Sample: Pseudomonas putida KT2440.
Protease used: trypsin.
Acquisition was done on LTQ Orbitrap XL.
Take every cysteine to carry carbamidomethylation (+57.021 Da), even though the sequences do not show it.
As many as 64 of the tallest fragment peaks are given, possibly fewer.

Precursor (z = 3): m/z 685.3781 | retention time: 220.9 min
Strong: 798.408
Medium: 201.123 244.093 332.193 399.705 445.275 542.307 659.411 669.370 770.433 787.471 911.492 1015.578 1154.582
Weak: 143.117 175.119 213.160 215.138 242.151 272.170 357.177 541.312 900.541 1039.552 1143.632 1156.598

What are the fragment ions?
201.123	y(2)-NH3
215.138	internal TL
242.151	internal IQ
244.093	internal QD
332.193	y(3)
357.177	internal IQD
399.705	b(7)^2
445.275	y(4)
541.312	b(5)
659.411	y(6)
669.370	b(6)
770.433	y(7)-NH3
787.471	y(7)
798.408	b(7)
900.541	y(8)
911.492	b(8)
1015.578	y(9)
1039.552	b(9)
1143.632	y(10)
1154.582	b(10)

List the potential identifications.
1) AARLEQEIQDLQTLINAK 99%

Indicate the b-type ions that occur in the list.
b5, b6, b7, b8, b9 and b10.